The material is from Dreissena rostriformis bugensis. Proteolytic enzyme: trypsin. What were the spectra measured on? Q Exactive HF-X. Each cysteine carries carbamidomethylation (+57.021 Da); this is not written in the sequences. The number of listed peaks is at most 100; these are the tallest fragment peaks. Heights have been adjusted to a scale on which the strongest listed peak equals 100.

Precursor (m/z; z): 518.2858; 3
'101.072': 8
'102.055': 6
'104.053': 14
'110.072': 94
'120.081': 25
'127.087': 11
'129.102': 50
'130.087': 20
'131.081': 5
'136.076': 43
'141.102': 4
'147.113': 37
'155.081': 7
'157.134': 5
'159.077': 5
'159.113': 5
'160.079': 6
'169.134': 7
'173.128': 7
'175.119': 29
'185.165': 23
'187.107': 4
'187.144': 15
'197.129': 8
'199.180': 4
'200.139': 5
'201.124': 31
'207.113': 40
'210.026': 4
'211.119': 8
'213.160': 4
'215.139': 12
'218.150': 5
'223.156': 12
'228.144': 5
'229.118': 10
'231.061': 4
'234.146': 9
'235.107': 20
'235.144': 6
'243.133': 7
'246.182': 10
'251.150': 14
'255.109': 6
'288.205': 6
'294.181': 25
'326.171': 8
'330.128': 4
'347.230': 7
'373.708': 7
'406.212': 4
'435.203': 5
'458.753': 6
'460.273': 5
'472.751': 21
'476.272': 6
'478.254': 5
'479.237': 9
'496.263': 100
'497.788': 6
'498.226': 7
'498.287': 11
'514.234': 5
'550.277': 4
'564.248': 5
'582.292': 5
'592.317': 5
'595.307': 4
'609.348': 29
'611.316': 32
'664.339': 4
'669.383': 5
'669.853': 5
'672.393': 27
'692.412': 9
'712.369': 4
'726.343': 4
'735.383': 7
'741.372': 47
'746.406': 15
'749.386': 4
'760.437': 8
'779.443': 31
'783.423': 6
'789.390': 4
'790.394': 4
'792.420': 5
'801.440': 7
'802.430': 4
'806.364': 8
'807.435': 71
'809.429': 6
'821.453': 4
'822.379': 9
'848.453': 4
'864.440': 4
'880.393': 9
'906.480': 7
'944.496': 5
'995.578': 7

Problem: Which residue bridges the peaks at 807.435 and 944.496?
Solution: The difference is 137.061, which corresponds to histidine (H), residue mass 137.059.

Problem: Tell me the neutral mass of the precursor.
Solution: (m/z − 1.00728) × 3 = 1551.836 Da.

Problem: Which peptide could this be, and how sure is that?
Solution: DRPELPVHLPSHR [very high, 99%]

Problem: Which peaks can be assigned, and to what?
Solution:
102.055: immonium E
110.072: immonium H
175.119: y1
255.109: b2-NH3
373.708: y6++
472.751: b8++
478.254: y4-H2O
479.237: y4-NH3
496.263: y4
498.226: b4
592.317: y5-NH3
609.348: y5
611.316: b5
746.406: y6
779.443: a7
807.435: b7
944.496: b8

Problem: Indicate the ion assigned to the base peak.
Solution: m/z 496.263 corresponds to y4, i.e. the last 4 residues (PSHR), charge 1+.

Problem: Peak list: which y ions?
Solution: y1, y4, y5 and y6.

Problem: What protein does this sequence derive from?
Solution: Uncharacterized protein (DPMN_080275, A0A9D3YQJ7, Dreissena polymorpha), residues 151 to 163 (other genes whose proteins hold it: 1).

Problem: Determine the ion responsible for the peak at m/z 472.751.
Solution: The ion at m/z 472.751 is b8++, corresponding to the first 8 residues (DRPELPVH), charge 2+.